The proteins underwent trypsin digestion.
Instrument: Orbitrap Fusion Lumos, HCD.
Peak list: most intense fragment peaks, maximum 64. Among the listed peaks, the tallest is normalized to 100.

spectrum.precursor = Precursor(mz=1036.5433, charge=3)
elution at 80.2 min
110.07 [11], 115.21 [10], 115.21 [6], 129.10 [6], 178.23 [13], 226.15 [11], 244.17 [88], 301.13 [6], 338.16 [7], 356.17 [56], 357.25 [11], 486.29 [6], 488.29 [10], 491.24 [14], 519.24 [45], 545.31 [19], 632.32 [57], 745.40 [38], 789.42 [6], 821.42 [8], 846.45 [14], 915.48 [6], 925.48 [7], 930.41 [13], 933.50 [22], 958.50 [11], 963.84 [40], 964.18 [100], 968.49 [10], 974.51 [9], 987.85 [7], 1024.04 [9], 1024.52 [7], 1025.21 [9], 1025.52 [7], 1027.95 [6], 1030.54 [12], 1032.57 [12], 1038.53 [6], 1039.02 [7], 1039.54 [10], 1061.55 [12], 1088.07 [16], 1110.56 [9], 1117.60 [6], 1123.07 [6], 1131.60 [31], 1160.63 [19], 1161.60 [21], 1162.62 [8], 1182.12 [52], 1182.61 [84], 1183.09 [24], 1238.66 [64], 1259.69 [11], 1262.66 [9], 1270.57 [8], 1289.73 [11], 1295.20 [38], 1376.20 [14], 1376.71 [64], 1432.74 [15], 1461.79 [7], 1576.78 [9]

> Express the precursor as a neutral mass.
3106.608 Da. Working: subtract the proton mass 1.00728 from the m/z, then multiply by 3.

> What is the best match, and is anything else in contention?
FAHYIITSQVVNSADTAKEVSFNVEIPK
Conf.: confident
Also possible: n/a

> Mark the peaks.
244.17 y2 | 357.25 y3 | 486.29 y4 | 1032.57 y9 | 1161.60 y10 | 1289.73 y11 | 1461.79 y13 | 974.51 y18^2 | 1024.04 y19^2 | 1131.60 y21^2 | 1182.12 y22^2 | 1238.66 y23^2 | 1295.20 y24^2 | 1376.71 y25^2 | 963.84 y26^3 | 356.17 b3 | 519.24 b4 | 632.32 b5 | 745.40 b6 | 846.45 b7 | 933.50 b8 | 1061.55 b9 | 1160.63 b10 | 1259.69 b11 | 1038.53 b19^2 | 1088.07 b20^2 | 1376.20 b25^2 | 1432.74 b26^2 | 129.10 y1-H2O | 226.15 y2-H2O | 338.16 b3-H2O | 915.48 b8-H2O | 1123.07 b21-NH3^2 | 491.24 a4 | 1030.54 parent-H2O^3 | 301.13 internal HY | 110.07 H immonium | 964.18 y26^3 M+1
Apparently also in the isolation window: LVTGSDDNC[+57.0215]AAFFEGPPFK/2 at m/z 1036.48, with 488.29 y4 | 821.42 y7 | 968.49 y8 | 1039.54 y9 | 1110.56 y10